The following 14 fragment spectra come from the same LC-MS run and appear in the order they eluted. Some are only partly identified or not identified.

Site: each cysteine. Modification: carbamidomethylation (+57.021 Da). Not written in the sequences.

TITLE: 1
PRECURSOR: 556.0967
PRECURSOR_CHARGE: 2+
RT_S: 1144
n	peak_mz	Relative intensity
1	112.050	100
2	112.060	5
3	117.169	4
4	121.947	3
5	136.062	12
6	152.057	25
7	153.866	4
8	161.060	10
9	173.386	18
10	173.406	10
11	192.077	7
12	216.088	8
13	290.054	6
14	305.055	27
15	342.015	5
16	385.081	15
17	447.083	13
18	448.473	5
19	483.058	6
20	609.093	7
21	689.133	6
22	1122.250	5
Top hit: unknown

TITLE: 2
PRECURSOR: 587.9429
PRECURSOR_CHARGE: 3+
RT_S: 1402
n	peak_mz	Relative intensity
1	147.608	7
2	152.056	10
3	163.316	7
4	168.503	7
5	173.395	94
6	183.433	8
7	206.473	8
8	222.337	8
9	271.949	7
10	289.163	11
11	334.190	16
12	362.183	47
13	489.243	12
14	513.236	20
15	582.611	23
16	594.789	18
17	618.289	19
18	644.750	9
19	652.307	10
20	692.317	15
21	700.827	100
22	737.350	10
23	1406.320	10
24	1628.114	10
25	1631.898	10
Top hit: (pyro)-QLHPDVNGGDKEAENR [90%]
Monoisotopic mass: 1760.8078 Da; Explained intensity: 54%
Peak identities:
289.163 y2
334.190 a3
362.183 b3
489.243 y4
513.236 y14 3+
594.789 y11 2+
618.289 y5
652.307 y12 2+
692.317 y13-NH3 2+
700.827 y13 2+

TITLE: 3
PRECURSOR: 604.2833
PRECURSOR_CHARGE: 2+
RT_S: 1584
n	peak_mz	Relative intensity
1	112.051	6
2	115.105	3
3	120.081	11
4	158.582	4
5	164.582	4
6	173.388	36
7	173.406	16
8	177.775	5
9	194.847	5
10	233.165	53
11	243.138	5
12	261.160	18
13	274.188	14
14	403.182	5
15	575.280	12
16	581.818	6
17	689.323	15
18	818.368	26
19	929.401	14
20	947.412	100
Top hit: unknown

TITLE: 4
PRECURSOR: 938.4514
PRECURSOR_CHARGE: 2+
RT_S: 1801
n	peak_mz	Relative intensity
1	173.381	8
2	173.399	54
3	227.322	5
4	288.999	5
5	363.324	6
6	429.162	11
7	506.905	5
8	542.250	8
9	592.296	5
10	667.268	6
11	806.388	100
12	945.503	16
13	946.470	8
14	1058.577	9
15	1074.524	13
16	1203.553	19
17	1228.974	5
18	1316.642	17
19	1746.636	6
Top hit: DETTIIEGAGDDADIKGR [60%]
Peak identities:
429.162 b4-H2O
542.250 b5-H2O
946.470 y9
1074.524 y11
1203.553 y12
1316.642 y13

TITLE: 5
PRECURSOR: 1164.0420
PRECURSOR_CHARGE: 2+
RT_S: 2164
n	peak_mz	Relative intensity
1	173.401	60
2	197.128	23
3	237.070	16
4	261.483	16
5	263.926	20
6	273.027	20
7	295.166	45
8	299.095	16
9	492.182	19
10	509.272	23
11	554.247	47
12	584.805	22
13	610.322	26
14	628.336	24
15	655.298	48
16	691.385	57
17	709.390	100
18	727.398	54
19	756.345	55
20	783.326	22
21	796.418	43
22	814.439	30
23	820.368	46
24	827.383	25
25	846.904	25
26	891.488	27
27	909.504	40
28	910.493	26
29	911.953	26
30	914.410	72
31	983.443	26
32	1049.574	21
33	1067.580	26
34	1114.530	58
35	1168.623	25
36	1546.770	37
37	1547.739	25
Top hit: no peptide assigned

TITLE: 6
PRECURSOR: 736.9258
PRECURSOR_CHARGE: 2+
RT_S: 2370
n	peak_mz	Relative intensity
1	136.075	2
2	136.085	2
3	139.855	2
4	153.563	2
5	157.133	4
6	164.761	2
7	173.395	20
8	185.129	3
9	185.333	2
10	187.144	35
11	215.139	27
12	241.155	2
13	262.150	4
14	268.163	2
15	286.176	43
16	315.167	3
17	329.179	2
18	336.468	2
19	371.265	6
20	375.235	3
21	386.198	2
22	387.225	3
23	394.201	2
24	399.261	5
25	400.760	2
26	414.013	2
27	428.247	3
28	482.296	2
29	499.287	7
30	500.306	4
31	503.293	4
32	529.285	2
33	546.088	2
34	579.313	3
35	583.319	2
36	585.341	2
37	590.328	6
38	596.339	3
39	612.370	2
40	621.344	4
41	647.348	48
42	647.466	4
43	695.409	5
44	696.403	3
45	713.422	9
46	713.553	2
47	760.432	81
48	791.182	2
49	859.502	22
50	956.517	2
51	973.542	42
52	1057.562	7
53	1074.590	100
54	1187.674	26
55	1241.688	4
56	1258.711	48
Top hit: TIAITNVIGSQLSR [99%]
Monoisotopic mass: 1471.8358 Da; Explained intensity: 88%
Peak identities:
157.133 internal IA-CO
185.129 internal IA
187.144 a2
215.139 b2
262.150 y2
268.163 b3-H2O
286.176 b3
315.167 internal TNV
371.265 a4
375.235 y3
399.261 b4
428.247 internal ITNV
482.296 b5-H2O
500.306 b5
503.293 y4
529.285 y10-NH3 2+
585.341 y11-H2O 2+
590.328 y5
596.339 b6-H2O
621.344 y12-NH3 2+
647.348 y6
695.409 b7-H2O
713.422 b7
760.432 y7
859.502 y8
956.517 y9-NH3
973.542 y9
1057.562 y10-NH3
1074.590 y10
1187.674 y11
1241.688 y12-NH3
1258.711 y12

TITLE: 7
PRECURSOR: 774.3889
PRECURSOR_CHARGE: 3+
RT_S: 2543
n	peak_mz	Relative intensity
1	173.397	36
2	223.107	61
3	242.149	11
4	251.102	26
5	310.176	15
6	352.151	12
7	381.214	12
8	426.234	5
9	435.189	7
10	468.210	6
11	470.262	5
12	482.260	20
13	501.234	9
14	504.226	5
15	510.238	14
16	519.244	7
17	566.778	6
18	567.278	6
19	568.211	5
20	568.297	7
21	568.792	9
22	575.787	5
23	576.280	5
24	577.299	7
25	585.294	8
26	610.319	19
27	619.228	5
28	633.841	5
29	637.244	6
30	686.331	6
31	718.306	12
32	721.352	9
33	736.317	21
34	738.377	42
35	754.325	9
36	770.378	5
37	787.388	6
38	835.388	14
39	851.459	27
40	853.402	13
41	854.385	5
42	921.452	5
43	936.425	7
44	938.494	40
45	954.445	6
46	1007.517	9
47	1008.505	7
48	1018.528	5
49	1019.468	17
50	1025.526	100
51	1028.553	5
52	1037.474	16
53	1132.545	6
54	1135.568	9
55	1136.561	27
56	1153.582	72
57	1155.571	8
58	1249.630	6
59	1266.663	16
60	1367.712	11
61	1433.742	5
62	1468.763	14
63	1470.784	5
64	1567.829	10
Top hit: SYTTDSVVTTLQSSLQQTAYK [99%]
Monoisotopic mass: 2320.1434 Da; Explained intensity: 76%
Peak identities:
223.107 a2
242.149 internal LQ
251.102 b2
310.176 y2
352.151 b3
381.214 y3
426.234 y7 2+
435.189 b4-H2O
482.260 y4
568.297 y10-H2O 2+
577.299 y10 2+
610.319 y5
633.841 y11 2+
637.244 b6-H2O
721.352 y6-NH3
736.317 b7-H2O
738.377 y6
754.325 b7
835.388 b8-H2O
851.459 y7
853.402 b8
936.425 b9-H2O
938.494 y8
954.445 b9
1007.517 y9-H2O
1008.505 y9-NH3
1025.526 y9
1037.474 b10-H2O
1135.568 y10-H2O
1136.561 y10-NH3
1153.582 y10
1249.630 y11-NH3
1266.663 y11
1367.712 y12
1468.763 y13
1567.829 y14

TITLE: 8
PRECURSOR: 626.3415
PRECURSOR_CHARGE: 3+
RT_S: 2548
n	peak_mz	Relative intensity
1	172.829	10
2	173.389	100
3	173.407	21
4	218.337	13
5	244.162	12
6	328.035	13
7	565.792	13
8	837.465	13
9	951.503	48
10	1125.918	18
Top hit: VVLASDLEVGGVM(ox)TVFPK [60%]
Peak identities:
244.162 y2
837.465 y7
951.503 y9

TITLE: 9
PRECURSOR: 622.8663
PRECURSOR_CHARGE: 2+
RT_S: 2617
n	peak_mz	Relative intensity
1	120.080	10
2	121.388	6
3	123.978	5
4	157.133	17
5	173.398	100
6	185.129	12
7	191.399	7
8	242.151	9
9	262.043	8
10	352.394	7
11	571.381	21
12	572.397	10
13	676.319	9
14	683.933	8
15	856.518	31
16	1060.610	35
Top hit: ALGFGEVPTLLK [90%]
Monoisotopic mass: 1243.7176 Da; Explained intensity: 46%
Peak identities:
120.080 immonium F
157.133 a2
185.129 b2
242.151 b3
571.381 y5
856.518 y8
1060.610 y10

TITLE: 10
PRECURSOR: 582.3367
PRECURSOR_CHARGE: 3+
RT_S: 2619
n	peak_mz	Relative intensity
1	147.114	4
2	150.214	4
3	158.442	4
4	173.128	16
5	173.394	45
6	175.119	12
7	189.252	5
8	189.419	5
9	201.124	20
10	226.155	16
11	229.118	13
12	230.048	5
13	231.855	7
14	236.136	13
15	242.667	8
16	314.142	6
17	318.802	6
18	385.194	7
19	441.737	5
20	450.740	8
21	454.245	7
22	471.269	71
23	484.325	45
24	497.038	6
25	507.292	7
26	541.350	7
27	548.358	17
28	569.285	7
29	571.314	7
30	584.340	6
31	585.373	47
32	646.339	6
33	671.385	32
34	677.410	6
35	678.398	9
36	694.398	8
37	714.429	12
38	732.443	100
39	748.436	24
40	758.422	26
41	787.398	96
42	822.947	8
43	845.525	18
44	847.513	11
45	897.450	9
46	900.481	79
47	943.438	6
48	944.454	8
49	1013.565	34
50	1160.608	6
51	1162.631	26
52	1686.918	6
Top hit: (pyro)-QLLSLPPLSVGSPQGLR [60%]
Peak identities:
175.119 y1
441.737 y9-H2O 2+
450.740 y9 2+
507.292 y10 2+
714.429 b7-H2O
732.443 b7
845.525 b8
900.481 y9
1013.565 y10

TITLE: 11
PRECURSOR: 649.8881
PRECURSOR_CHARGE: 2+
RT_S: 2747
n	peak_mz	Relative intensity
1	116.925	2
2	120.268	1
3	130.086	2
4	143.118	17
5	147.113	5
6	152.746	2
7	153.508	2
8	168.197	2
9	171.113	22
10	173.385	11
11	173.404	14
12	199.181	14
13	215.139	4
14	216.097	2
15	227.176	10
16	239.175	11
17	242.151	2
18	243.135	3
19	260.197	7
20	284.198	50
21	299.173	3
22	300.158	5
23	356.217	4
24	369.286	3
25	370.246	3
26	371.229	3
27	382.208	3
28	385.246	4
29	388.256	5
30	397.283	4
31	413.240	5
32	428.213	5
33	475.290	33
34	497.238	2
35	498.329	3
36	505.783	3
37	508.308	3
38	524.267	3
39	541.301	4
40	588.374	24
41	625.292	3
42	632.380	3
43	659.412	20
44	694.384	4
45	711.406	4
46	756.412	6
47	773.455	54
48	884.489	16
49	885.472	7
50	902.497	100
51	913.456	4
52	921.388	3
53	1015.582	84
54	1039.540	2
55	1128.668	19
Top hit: GLLLENALSQLK [99%]
Monoisotopic mass: 1297.7606 Da; Explained intensity: 85%
Peak identities:
130.086 y1-NH3
143.118 a2
147.113 y1
171.113 b2
199.181 internal LL-CO
215.139 internal LE-CO
216.097 internal SQ
227.176 internal LL
242.151 internal QL
243.135 internal LE
260.197 y2
284.198 b3
299.173 internal NAL
356.217 internal LLE
369.286 a4
370.246 y3-H2O
371.229 y3-NH3
388.256 y3
397.283 b4
428.213 internal LENA
475.290 y4
588.374 y5
659.412 y6
694.384 b7-NH3
711.406 b7
773.455 y7
884.489 y8-H2O
885.472 y8-NH3
902.497 y8
1015.582 y9
1128.668 y10

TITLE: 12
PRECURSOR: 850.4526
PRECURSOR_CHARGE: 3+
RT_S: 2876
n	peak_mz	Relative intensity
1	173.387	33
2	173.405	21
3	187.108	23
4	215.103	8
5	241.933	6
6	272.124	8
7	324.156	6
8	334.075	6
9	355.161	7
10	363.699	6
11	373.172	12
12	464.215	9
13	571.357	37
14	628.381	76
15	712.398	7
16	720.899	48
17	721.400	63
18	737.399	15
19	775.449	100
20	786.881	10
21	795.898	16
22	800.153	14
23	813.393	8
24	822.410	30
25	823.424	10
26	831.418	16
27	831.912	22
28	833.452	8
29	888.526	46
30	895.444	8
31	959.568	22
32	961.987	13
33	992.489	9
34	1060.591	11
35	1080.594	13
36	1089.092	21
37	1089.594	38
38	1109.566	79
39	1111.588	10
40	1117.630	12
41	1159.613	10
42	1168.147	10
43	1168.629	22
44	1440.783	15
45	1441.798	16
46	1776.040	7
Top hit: DVGTPILHFEPPEGTALFGPVISR [90%]
Monoisotopic mass: 2548.3326 Da; Explained intensity: 76%
Peak identities:
187.108 a2
215.103 b2
272.124 b3
324.156 internal EPP
355.161 b4-H2O
373.172 b4
571.357 y5
628.381 y6
720.899 y14 2+
721.400 y14 2+ isotope
737.399 internal PILHFE
775.449 y7
786.881 b15-H2O 2+
795.898 b15 2+
822.410 b16-H2O 2+
831.418 b16 2+
833.452 b8
888.526 y8
959.568 y9
1080.594 y20-NH3 2+
1089.092 y20 2+
1089.594 y20 2+ isotope
1109.566 b10
1117.630 y11
1159.613 y22-NH3 2+
1440.783 y14
1441.798 y14 isotope

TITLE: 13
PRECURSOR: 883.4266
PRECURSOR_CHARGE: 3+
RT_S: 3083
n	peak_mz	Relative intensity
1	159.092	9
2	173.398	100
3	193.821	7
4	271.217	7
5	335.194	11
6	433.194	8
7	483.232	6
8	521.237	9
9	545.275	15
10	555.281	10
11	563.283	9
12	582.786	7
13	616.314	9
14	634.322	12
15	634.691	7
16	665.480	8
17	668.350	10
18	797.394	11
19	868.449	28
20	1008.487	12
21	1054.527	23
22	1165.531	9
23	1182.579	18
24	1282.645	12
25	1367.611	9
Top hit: AGGYTIAPWATDYVQWAELGYTSK [90%]
Monoisotopic mass: 2647.2595 Da; Explained intensity: 52%
Peak identities:
159.092 y3-H2O 2+
335.194 y3
545.275 b6-H2O
555.281 y5
563.283 b6
582.786 y10-H2O 2+
616.314 b7-H2O
634.322 b7
668.350 y6
797.394 y7
868.449 y8
1054.527 y9
1165.531 y10-NH3
1182.579 y10
1367.611 b13

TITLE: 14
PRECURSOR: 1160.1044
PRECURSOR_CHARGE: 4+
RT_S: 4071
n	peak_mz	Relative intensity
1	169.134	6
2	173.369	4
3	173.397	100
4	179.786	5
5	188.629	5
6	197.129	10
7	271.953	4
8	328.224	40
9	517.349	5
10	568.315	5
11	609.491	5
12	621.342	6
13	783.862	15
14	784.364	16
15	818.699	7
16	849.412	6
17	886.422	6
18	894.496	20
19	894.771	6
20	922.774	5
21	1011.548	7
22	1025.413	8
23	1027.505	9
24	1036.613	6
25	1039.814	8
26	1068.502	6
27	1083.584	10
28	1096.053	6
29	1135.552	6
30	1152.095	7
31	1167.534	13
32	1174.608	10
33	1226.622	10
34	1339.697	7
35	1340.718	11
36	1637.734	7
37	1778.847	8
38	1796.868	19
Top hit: unknown

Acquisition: Organism: Ferrimicrobium acidiphilum DSM 19497. Sample details: run type: fraction series; strain: DSM 19497; material: cells; fraction: basic reverse phase fraction 02. Enzyme used for proteolysis: trypsin. Peptides were fragmented with HCD and the spectra were recorded on Orbitrap Fusion.